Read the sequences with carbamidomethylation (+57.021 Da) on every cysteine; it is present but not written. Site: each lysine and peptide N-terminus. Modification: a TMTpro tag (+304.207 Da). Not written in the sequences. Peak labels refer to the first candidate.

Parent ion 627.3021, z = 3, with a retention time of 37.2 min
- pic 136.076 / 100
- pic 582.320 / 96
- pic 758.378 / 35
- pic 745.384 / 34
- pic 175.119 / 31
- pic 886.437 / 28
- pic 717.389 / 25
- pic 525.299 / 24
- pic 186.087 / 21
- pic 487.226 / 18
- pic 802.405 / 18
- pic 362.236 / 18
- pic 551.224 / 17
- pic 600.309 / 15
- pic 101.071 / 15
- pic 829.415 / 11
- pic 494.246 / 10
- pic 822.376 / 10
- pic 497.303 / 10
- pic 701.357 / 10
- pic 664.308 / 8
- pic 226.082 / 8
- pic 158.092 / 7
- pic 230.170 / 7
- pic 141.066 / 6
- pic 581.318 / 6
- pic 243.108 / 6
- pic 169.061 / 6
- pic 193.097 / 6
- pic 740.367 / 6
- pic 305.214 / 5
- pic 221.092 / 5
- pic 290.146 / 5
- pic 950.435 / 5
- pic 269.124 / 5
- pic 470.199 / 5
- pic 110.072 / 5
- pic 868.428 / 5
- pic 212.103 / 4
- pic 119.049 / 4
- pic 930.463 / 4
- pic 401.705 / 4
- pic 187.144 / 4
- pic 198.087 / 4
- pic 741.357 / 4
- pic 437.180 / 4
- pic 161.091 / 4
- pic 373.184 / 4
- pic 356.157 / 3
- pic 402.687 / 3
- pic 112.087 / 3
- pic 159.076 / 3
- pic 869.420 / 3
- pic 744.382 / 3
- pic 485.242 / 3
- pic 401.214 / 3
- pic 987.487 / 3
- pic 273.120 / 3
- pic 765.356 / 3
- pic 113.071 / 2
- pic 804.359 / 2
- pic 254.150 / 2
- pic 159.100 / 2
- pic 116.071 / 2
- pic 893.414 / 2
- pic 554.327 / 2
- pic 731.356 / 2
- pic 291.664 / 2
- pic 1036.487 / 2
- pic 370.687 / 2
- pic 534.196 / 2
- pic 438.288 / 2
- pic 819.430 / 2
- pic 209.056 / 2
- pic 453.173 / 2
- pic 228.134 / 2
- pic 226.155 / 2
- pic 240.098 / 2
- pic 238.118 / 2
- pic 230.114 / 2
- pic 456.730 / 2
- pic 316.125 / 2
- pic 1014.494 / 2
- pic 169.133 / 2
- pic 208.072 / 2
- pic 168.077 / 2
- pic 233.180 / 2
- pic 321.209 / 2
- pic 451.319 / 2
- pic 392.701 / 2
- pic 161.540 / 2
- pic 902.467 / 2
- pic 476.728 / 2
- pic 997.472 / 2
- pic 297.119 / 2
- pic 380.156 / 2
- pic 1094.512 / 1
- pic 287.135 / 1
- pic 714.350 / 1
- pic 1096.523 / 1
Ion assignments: {"y1": 175.119, "y2": 290.146, "y3": 437.180, "y4": 551.224, "y5": 664.308, "y6": 765.356, "y7": 822.376, "y8": 893.414, "y9": 950.435, "b1": 362.236, "b2": 525.299, "b3": 582.320, "b4": 745.384, "b5": 802.405, "b6": 930.463, "b7": 987.487, "y1-NH3": 158.092, "y2-NH3": 273.120, "y3-CH4SO": 373.184, "y4-CH4SO": 487.226, "y4-NH3": 534.196, "y5-CH4SO": 600.309, "y6-CH4SO": 701.357, "y7-CH4SO": 758.378, "y7-H2O": 804.359, "y7-H2O^2": 402.687, "y8-CH4SO": 829.415, "y9-CH4SO": 886.437, "y10-CH4SO": 1014.494, "a2": 497.303, "a3": 554.327, "a4": 717.389, "a6": 902.467, "GT-H2O internal": 141.066, "GT internal": 159.076, "GQ internal": 186.087, "YG-CO internal": 193.097, "AGT-H2O internal": 212.103, "YG internal": 221.092, "LN internal": 228.134, "AGT internal": 230.114, "GQG internal": 243.108, "GAGT internal": 287.135, "Imm-Q": 101.071, "Imm-R-NH3": 112.087, "Imm-Y": 136.076, "tag ion": 305.214}
Proposed peptides:
#1 GYGYGQGAGTLNM(ox)DR [99%]
Molecular formula: C73[13C]7H123N21[15N]2O27S
Monoisotopic mass: 1878.8855 Da
Precursor mass error: -0.5 ppm
Cleavages seen: 14 of 14
Protein match: Cysteine and glycine-rich protein 2 (CSRP2, Q16527)
Residues: 70-84
Protein's organism: Homo sapiens
Precursor neutral mass: 1878.884 Da
Order not fixed by the main ion series: none

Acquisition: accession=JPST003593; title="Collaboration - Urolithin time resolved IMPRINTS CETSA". Taxonomy: Homo sapiens. Proteins were digested with trypsin. The instrument was Q Exactive, and the fragmentation method was HCD.